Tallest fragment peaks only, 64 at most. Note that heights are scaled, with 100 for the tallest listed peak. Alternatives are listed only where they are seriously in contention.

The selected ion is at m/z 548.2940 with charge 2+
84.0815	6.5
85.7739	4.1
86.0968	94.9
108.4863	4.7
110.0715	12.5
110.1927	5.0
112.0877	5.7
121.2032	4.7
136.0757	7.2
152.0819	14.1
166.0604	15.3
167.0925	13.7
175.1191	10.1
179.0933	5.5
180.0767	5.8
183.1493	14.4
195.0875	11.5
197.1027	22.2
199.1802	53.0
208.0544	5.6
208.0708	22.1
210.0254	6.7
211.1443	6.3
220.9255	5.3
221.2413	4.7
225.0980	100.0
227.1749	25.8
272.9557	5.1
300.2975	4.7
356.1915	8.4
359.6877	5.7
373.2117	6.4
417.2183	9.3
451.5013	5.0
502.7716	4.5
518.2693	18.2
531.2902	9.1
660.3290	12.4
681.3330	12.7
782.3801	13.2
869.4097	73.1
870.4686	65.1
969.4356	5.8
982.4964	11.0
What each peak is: 86.10 (imm. L/I) | 112.09 (imm. R-17) | 136.08 (imm. Y) | 175.12 (y1) | 199.18 (a2) | 227.17 (b2) | 417.22 (y4) | 518.27 (y5) | 681.33 (y6) | 782.38 (y7) | 869.41 (y8) | 982.50 (y9)
Candidates:
- ILSTYTAGNR (99%)
Modified residues: none | Elemental formula: C47H78N14O16 | Calculated monoisotopic mass: 1094.5720 Da | Matched intensity: 44% | Cleavages seen: 7 of 9 | Observed mass: 1094.573 Da

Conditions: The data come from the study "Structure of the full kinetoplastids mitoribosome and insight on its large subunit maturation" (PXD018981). Species in the dataset: Leishmania tarentolae and Trypanosoma cruzi cruzi. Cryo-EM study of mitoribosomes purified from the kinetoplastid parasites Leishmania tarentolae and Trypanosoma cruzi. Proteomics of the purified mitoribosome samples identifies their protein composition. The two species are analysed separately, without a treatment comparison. Cleavage enzyme: trypsin. Analysis was carried out on Q Exactive.